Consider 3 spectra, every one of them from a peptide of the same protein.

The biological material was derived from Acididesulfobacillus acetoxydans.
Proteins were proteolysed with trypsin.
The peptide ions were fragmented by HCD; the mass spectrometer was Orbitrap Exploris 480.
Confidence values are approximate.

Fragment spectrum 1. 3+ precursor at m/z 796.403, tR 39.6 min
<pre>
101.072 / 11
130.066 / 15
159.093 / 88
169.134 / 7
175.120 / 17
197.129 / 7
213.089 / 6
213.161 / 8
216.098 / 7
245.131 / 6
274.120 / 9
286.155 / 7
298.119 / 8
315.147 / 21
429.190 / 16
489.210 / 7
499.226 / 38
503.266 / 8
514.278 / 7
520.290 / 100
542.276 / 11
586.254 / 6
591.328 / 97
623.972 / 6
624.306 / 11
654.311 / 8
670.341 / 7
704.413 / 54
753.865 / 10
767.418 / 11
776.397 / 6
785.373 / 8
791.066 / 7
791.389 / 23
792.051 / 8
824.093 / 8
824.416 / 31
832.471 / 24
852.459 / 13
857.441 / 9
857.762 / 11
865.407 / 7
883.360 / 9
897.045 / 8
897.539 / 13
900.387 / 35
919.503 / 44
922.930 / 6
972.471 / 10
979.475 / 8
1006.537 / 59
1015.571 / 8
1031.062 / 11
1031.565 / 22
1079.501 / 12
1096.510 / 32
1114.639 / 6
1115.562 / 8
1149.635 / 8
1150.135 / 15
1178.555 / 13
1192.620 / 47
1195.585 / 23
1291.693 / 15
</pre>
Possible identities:
1) WQNIGADDPVVWSSQIAPFTR | 99%
Peaks accounted for: 101.072 is immonium Q; 159.093 is immonium W; 169.134 is internal PV-CO; 175.120 is y1; 197.129 is internal PV; 213.089 is internal DP; 216.098 is internal SQ; 245.131 is internal PF; 274.120 is internal WS; 286.155 is internal VW; 298.119 is b2-NH3; 315.147 is b2; 429.190 is b3; 489.210 is internal WSSQ; 503.266 is y4-NH3; 514.278 is a4; 520.290 is y4; 542.276 is b4; 591.328 is y5; 704.413 is y6; 832.471 is y7; 883.360 is b8-NH3; 900.387 is b8; 919.503 is y8; 1006.537 is y9; 1096.510 is b10; 1178.555 is b11-NH3; 1192.620 is y10; 1195.585 is b11; 1291.693 is y11

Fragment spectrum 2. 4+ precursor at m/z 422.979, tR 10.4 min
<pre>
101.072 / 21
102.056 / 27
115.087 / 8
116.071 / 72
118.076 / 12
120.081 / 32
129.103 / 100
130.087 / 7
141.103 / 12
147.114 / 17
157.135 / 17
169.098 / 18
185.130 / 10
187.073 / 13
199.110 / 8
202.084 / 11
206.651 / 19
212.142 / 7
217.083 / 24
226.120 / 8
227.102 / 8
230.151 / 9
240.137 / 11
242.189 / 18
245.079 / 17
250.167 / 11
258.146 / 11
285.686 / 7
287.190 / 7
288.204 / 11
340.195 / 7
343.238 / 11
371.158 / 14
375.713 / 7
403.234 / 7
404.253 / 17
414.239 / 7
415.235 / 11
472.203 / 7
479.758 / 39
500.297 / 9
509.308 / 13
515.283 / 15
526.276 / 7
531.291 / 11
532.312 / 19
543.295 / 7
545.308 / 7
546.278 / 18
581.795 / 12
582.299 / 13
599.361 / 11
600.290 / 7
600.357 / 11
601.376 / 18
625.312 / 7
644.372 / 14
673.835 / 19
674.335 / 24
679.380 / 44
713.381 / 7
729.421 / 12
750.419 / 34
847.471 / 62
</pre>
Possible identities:
1) IKTPSADEPAFQKEK | 99%
Peaks accounted for: 101.072 is immonium Q; 102.056 is immonium E; 120.081 is immonium F; 129.103 is y1-H2O; 130.087 is y1-NH3; 147.114 is y1; 242.189 is b2; 258.146 is y2-H2O; 340.195 is y5²⁺; 343.238 is b3; 371.158 is internal PSAD; 375.713 is y6²⁺; 404.253 is y3; 414.239 is internal KTPS; 415.235 is y7-H2O²⁺; 479.758 is y8-H2O²⁺; 509.308 is b5-H2O; 515.283 is y4-NH3; 532.312 is y4; 546.278 is y9²⁺; 581.795 is y10²⁺; 582.299 is y10²⁺ iso1; 625.312 is y11²⁺; 673.835 is y12²⁺; 674.335 is y12²⁺ iso1; 679.380 is y5; 713.381 is b7; 750.419 is y6; 847.471 is y7

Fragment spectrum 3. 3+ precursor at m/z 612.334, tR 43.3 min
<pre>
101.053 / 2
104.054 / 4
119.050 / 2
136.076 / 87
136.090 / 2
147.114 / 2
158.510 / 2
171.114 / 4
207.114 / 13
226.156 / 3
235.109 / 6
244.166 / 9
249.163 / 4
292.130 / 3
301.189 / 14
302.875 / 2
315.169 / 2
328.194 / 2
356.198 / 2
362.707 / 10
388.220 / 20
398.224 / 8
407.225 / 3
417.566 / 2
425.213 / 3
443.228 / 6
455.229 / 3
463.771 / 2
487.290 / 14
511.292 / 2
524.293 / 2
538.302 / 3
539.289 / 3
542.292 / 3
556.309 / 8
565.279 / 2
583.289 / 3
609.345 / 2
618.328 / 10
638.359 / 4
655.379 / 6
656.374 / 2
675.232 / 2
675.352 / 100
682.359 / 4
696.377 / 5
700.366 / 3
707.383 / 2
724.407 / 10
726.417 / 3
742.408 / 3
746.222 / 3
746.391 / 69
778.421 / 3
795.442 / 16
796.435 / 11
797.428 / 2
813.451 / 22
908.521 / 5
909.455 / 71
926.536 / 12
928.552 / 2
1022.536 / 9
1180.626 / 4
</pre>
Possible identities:
1) LGANSLVSAIYAGMVSGPK | 99%
Peaks accounted for: 104.054 is immonium M; 136.076 is immonium Y; 147.114 is y1; 171.114 is b2; 207.114 is internal YA-CO; 226.156 is y2-H2O; 235.109 is internal YA; 244.166 is y2; 292.130 is internal YAG; 301.189 is y3; 315.169 is internal NSL; 356.198 is b4; 388.220 is y4; 425.213 is b5-H2O; 443.228 is b5; 455.229 is y9²⁺; 487.290 is y5; 538.302 is b6-H2O; 539.289 is b6-NH3; 556.309 is b6; 618.328 is y6; 638.359 is b7-NH3; 655.379 is b7; 675.352 is y7; 724.407 is b8-H2O; 742.408 is b8; 746.391 is y8; 795.442 is b9-H2O; 797.428 is y16²⁺; 813.451 is b9; 908.521 is b10-H2O; 909.455 is y9; 926.536 is b10; 1022.536 is y10

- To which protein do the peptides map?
  succinate dehydrogenase (DEACI_2530, A0A8S0X5Q6).

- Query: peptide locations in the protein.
  LGANSLVSAIYAGMVSGPK (384-402), IKTPSADEPAFQKEK (412-426), WQNIGADDPVVWSSQIAPFTR (483-503).

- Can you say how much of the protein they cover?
  They cover 55 of 577 residues (10%).